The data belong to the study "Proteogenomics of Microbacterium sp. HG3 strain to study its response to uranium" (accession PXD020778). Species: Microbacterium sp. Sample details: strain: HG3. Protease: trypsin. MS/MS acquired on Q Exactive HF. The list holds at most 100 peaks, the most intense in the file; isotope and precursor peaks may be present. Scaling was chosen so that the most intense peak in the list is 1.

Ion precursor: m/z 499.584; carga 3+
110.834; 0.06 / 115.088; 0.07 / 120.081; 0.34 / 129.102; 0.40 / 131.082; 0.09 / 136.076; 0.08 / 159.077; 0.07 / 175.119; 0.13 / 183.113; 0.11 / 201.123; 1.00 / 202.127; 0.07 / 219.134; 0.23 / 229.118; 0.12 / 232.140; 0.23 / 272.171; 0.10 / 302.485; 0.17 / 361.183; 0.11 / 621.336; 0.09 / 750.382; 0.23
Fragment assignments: y1 +R at 175.119, y2 +G at 232.140, y3 +E at 361.183, y5 +FI at 621.336, y6 +E at 750.382, b2 +DL at 229.118, a2 at 201.123, Imm-F at 120.081, a2 13C at 202.127
Rank 1: DLENFKEFIEGR
Estimated confidence: very strong, 99%
Alternatives: none
Mods: none; Molecular formula: C67H101N17O22; Matched intensity: 62%; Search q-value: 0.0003